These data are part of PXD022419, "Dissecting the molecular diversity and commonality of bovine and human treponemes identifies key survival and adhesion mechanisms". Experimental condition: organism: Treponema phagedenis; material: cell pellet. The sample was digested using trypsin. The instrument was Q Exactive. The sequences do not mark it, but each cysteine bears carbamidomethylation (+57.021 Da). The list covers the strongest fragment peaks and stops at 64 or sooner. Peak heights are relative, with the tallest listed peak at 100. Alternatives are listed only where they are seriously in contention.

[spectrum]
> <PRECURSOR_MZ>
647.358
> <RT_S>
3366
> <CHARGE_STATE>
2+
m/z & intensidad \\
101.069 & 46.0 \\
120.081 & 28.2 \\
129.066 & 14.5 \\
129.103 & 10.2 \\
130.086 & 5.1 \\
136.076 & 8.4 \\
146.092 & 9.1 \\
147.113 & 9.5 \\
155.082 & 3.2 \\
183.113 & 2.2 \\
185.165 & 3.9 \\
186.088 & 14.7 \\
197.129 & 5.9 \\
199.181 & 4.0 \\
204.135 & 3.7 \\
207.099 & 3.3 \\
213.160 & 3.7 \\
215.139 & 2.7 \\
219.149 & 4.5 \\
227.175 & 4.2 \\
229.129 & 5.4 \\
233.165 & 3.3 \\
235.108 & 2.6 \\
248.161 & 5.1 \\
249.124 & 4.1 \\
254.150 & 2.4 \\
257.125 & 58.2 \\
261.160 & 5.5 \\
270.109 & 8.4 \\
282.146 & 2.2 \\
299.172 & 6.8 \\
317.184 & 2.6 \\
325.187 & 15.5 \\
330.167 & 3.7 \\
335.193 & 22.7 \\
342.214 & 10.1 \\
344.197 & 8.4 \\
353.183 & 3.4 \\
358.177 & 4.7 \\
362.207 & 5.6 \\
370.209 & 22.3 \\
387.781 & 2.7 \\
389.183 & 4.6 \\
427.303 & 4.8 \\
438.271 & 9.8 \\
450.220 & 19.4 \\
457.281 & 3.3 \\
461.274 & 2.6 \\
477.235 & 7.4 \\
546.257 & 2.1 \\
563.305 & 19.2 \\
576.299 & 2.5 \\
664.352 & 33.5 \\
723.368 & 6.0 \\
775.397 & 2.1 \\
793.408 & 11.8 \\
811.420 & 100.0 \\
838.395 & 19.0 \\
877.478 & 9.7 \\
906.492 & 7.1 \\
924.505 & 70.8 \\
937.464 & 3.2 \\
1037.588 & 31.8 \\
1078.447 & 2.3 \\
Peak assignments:
a(2): 101.069
imm F: 120.081
b(2): 129.066
y(1)-18: 129.103
y(1)-17: 130.086
y(1): 147.113
internal GQ: 186.088
internal TL-18: 197.129
internal LI-28: 199.181
internal TL: 215.139
internal LI: 227.175
a(3): 229.129
internal IF-28: 233.165
y(2): 248.161
internal FT: 249.124
b(3): 257.125
internal IF: 261.160
internal GQL: 299.172
y(3)-18: 317.184
internal TLD: 330.167
y(3): 335.193
a(4): 342.214
internal IFT-18: 344.197
b(4)-17: 353.183
internal IFT: 362.207
b(4): 370.209
y(4): 450.220
internal FTLD: 477.235
y(5): 563.305
y(6): 664.352
y(7)-18: 793.408
y(7): 811.420
y(8)-18: 906.492
y(8): 924.505
y(9): 1037.588
Candidates:
  AGQLIFTLDSTK 0.99
Mods: none
Intensity explained: 80%
Cleavages seen: 10 of 11
From protein: Efflux RND transporter periplasmic adaptor subunit (FUT82_12195, A0A0B7GRZ7)
Location: 95-106